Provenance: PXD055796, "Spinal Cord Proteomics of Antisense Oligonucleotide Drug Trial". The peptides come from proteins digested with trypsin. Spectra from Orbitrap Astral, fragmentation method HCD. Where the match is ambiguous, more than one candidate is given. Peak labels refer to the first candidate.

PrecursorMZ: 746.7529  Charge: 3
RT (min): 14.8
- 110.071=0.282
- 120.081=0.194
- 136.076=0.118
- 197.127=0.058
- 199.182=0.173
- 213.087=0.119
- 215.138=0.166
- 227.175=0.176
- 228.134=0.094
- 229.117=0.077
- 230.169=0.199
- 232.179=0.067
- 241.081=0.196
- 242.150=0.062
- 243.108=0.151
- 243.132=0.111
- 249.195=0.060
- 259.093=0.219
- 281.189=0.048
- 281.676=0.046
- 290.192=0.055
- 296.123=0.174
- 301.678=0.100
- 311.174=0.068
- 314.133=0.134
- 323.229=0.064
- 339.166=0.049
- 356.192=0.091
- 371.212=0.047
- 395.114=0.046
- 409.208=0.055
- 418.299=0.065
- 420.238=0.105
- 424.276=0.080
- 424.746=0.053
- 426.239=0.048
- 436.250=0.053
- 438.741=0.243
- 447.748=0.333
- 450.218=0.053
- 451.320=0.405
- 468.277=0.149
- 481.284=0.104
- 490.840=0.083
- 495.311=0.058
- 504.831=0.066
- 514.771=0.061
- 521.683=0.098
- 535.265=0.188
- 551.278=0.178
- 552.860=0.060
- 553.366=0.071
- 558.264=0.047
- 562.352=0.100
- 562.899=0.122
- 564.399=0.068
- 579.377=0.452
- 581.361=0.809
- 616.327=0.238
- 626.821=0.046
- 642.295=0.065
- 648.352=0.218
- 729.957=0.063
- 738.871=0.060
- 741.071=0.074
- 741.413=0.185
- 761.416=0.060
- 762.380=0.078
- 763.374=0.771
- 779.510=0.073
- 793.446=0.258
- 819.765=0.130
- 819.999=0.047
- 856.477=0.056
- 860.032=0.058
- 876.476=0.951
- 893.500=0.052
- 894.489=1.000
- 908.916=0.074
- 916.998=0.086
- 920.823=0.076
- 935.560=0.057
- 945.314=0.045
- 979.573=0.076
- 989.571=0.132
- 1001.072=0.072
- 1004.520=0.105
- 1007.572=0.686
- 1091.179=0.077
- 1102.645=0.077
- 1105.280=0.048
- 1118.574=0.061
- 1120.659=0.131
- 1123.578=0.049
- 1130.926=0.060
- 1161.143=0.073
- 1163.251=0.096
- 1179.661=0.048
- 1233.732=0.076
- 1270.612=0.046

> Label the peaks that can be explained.
- y1, 451.320
- y2, 579.377
- y2++, 290.192
- b1, 420.238
- b2, 535.265
- b3, 648.352
- b4, 763.374
- b5, 876.476
- b6, 1004.520
- b7, 1118.574
- y2-NH3, 562.352
- y2-NH3++, 281.676
- precursor-NH3+++, 741.071
- LQN internal, 356.192

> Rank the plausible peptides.
[TMTpro]-DDIDLQNLIDSLQK[TMTpro] (0.99)

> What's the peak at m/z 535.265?
The ion observed at m/z 535.265 is b2. It represents the first 2 residues (DD), charge 1+.